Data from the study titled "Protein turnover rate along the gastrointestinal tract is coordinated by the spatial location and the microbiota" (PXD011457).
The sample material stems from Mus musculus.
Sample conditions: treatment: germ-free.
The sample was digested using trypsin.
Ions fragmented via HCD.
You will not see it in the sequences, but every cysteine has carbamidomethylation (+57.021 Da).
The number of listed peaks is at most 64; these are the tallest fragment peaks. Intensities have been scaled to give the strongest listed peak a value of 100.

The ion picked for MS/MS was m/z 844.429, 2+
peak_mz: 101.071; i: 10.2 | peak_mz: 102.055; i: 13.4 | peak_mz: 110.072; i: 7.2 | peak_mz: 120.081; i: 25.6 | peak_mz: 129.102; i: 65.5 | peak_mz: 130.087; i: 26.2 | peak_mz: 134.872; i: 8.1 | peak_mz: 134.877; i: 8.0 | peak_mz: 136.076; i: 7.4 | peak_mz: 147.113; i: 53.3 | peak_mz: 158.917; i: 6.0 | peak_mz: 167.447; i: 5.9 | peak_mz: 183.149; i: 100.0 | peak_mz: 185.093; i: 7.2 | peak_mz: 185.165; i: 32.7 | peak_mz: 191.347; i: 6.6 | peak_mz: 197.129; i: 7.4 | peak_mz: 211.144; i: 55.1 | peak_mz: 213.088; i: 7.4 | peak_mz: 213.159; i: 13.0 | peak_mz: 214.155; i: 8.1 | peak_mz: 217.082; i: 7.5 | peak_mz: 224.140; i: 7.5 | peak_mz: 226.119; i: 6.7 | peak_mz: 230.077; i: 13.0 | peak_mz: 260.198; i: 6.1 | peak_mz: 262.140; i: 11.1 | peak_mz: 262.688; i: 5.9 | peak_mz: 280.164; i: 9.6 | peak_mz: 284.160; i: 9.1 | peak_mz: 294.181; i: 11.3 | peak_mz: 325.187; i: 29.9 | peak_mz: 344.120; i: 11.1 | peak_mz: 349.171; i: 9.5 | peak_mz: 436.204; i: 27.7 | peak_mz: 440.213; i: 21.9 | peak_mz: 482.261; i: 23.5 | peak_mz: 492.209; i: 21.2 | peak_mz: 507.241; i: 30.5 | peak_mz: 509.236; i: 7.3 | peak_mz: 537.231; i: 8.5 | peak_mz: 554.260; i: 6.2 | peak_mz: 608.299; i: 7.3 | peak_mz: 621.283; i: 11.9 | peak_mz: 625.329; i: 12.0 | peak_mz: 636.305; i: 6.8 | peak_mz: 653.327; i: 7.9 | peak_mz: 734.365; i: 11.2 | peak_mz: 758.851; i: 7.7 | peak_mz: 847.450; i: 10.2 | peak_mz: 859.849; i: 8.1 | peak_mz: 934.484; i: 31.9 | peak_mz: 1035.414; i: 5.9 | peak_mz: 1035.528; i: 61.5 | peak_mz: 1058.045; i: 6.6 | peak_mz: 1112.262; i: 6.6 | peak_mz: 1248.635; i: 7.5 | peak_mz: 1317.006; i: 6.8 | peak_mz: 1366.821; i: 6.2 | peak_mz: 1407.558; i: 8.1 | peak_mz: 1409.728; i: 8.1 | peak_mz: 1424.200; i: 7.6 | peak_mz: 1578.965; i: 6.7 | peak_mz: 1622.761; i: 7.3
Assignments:
- 147.113: y1
- 262.140: y2
- 349.171: y3
- 436.204: y4
- 507.241: y5
- 621.283: y6
- 734.365: y7
- 847.450: y8
- 934.484: y9
- 1035.528: y10
- 1248.635: y12
- 211.144: b2
- 325.187: b3
- 440.213: b4
- 554.260: b5
- 653.327: b6
- 129.102: y1-H2O
- 130.087: y1-NH3
- 537.231: b5-NH3
- 636.305: b6-NH3
- 183.149: a2
- 625.329: a6
- 230.077: internal ND
- 344.120: internal NDN
Putative IDs:
1. PLNDNVTSLLNASSDK, probability 99%
Modified residues: none
Organism: Mus musculus
Specificity: one end was not made by the enzyme